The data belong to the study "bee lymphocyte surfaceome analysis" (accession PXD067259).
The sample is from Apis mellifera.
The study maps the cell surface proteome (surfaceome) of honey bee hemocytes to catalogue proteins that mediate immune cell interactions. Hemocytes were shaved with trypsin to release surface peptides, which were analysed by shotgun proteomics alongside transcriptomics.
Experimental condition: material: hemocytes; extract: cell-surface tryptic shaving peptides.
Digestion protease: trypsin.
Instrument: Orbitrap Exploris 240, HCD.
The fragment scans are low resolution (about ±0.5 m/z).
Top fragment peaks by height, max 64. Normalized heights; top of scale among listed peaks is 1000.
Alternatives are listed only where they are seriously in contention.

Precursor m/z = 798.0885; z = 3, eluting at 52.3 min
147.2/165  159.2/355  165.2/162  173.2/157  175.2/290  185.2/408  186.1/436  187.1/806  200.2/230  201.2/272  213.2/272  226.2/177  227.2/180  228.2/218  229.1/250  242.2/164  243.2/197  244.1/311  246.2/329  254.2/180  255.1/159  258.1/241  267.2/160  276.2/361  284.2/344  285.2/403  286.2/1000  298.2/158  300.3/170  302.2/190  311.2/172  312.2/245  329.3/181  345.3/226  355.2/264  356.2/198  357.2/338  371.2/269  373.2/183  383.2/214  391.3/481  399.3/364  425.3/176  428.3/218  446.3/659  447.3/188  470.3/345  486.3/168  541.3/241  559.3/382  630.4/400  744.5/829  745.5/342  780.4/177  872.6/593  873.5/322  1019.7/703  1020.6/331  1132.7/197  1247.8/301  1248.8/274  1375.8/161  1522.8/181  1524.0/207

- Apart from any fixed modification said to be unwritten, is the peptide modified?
  Negative.

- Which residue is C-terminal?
  R, that is, arginine.

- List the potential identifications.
    DAVLAAETVFQDLFQNAITVAR (confidence 99%)

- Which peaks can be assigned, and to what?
  y1 175.2
y2 246.2
y3 345.3
y3 2+ 173.2
y4 446.3
y5 559.3
y6 630.4
y7 744.5
y8 872.6
y9 1019.7
y10 1132.7
y11 1247.8
y12 1375.8
y13 1522.8
b2 187.1
b3 286.2
b4 399.3
b4 2+ 200.2
b5 470.3
b6 541.3
y2-H2O 228.2
y2-NH3 229.1
y4-H2O 428.3
a2 159.2
a3 258.1
y4 iso1 447.3
y7 iso1 745.5
y8 iso1 873.5
y9 iso1 1020.6
y11 iso1 1248.8
y13 iso1 1524.0

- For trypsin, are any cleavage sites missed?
  None present.

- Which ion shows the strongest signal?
  m/z 286.2 is labelled b3, which refers to the first 3 residues (DAV), charge 1+.

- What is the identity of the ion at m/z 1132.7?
  m/z 1132.7 is y10: the last 10 residues (LFQNAITVAR), charge 1+.

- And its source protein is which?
  Group XIIA secretory phospholipase A2 (LOC409614, A0A7M7R5G3), residues 36 to 57.